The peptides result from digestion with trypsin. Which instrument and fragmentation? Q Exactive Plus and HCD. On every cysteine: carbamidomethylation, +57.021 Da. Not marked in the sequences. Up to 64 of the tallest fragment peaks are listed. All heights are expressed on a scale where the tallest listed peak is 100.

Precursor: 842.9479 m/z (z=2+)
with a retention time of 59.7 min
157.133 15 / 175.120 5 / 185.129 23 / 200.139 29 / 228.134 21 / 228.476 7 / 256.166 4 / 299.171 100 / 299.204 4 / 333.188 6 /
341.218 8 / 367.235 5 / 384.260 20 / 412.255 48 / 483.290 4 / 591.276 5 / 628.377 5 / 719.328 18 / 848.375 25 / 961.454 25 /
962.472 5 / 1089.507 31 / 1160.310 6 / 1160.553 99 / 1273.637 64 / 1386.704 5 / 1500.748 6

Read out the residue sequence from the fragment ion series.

With a charge of 2+, the precursor at m/z 842.9479 amounts to 1683.881 Da as a neutral molecule.

y series from the C-terminal end, starting value H2O + H+ (19.018):
y1 175.120: +156.102 = R
y3 333.188: +158.068 = possibly A + S, or G + T
y5 591.276: +258.088 = maybe E + E
y6 719.328: +128.052 = Q
y7 848.375: +129.047 = E
y8 961.454: +113.079 = L/I
y9 1089.507: +128.053 = Q
y10 1160.553: +71.046 = A
y11 1273.637: +113.084 = L/I
y12 1386.704: +113.067 = L/I
y13 1500.748: +114.044 = N
Delta mass, final y ion to intact peptide (MH+): 184.14 = possibly A + L/I

b series from the N-terminal end, starting value H+ (1.007):
b2 185.129: +184.122 = possibly A + L/I
b3 299.171: +114.042 = N
b4 412.255: +113.084 = L/I

So far the sequence reads {184.122}NLLAQLEQ{258.088}{158.068}R, with masses in place of the unread parts. Each L may be isoleucine.

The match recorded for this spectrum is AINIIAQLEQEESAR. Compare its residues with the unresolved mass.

184.122: AI, 184.121 by calculation
258.088: EE, 258.085 by calculation
158.068: SA, 158.069 by calculation
Its calculated mass is 1683.879 Da, and the precursor gives 1683.881.

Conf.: 99%
Marked peaks: 175.120 -> y1 | 333.188 -> y3 | 591.276 -> y5 | 719.328 -> y6 | 848.375 -> y7 | 961.454 -> y8 | 1089.507 -> y9 | 1160.553 -> y10 | 1273.637 -> y11 | 1386.704 -> y12 | 1500.748 -> y13 | 185.129 -> b2 | 299.171 -> b3 | 412.255 -> b4 | 157.133 -> a2 | 384.260 -> a4 | 200.139 -> internal-IN-CO | 228.134 -> internal-IN | 341.218 -> internal-INI